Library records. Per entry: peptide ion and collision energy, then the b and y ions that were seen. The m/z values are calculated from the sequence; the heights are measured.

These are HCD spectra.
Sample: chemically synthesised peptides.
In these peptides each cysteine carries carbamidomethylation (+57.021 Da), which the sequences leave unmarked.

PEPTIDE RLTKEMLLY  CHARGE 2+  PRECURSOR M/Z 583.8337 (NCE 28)
182.0812	39	y_1
270.1924	3	b_2
295.1652	57	y_2
314.6925	2	b_5 2+
371.2401	18	b_3
380.2127	10	b_6 2+
408.2493	4	y_3
436.7548	74	b_7 2+
493.2968	100	b_8 2+
499.3351	11	b_4
539.2898	2	y_4
628.3777	19	b_5
759.4182	26	b_6
872.5023	79	b_7
985.5863	11	b_8

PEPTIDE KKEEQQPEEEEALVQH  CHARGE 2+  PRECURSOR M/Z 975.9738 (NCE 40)
156.0768	100	y_1
257.1972	9	b_2
284.1353	10	y_2
383.2037	11	y_3
386.2398	6	b_3
496.2878	9	y_4
515.2824	5	b_4
563.7724	3	b_9 2+
567.3250	4	y_5
628.2937	6	b_10 2+
643.3409	9	b_5
692.8150	5	b_11 2+
728.3336	4	b_12 2+
771.3995	21	b_6
825.4101	2	y_7
997.4949	4	b_8
1126.5375	2	b_9
1180.5481	2	y_10
1255.5801	2	b_10
1384.6227	2	b_11
1455.6598	3	b_12

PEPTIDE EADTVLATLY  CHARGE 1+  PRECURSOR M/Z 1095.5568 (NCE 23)
295.1652	3	y_2
316.1139	2	b_3
396.2129	4	y_3
417.1616	5	b_4
467.2500	4	y_4
516.2300	42	b_5
580.3341	33	y_5
629.3141	72	b_6
679.4025	4	y_6
700.3512	100	b_7
780.4502	1	y_7
801.3989	98	b_8
914.4829	66	b_9

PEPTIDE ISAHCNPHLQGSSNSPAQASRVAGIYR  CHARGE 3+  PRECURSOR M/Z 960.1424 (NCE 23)
175.1190	9	y_1
409.2194	24	b_4
569.2501	25	b_5
683.2930	41	b_6
860.9399	39	y_17 2+
917.4047	21	b_8
924.9692	34	y_18 2+
981.5112	22	y_19 2+
1030.4888	15	b_9
1098.5670	100	y_21 2+
1155.5885	26	y_22 2+
1158.5472	11	b_10
1235.6039	54	y_23 2+
1339.6519	12	y_25 2+

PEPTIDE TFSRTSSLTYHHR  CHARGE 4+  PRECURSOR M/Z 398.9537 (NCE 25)
156.5926	1	y_2 2+
175.1190	7	y_1
225.1220	7	y_3 2+
246.6319	1	b_4 2+
249.1234	4	b_2
306.6537	5	y_4 2+
312.1779	10	y_2
357.1775	7	y_5 2+
413.7196	2	y_6 2+
419.8864	1	y_10 3+
440.7298	1	b_8 2+
448.8971	100	y_11 3+
449.2368	75	y_3
457.2356	2	y_7 2+
492.2565	11	b_4
497.9199	66	y_12 3+
500.7516	1	y_8 2+
551.2755	2	y_9 2+
612.3001	10	y_4
713.3478	8	y_5
767.3682	1	b_7
880.4523	2	b_8

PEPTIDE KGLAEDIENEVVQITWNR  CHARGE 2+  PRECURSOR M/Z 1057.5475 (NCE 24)
175.1190	20	y_1
289.1619	18	y_2
299.2078	13	b_3
370.2449	26	b_4
475.2412	32	y_3
499.2875	33	b_5
576.2889	100	y_4
614.3144	60	b_6
689.3729	34	y_5
727.3985	42	b_7
817.4315	65	y_6
856.4411	31	b_8
916.4999	61	y_7
970.4840	11	b_9
970.4916	11	b_17 2+
993.5000	18	y_17 2+
1015.5684	33	y_8
1099.5266	22	b_10
1144.6110	16	y_9
1198.5950	23	b_11
1258.6538	23	y_10
1297.6635	19	b_12
1387.6964	17	y_11

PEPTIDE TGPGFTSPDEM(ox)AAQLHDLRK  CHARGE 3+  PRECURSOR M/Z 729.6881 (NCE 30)
147.1128	9	y_1
159.0764	9	b_2
256.1292	6	b_3
303.2139	6	y_2
313.1506	16	b_4
334.6956	7	y_5 2+
416.2980	34	y_3
455.2669	2	y_7 2+
460.2191	19	b_5
531.3250	14	y_4
561.2667	3	b_6
664.3430	12	y_11 2+
668.3839	27	y_5
721.8564	10	y_12 2+
770.3828	100	y_13 2+
781.4679	17	y_6
813.8989	65	y_14 2+
864.4227	90	y_15 2+
909.5265	14	y_7
937.9569	31	y_16 2+
966.4677	40	y_17 2+
980.5636	9	y_8
1014.9940	10	y_18 2+
1043.5048	4	y_19 2+
1051.6007	7	y_9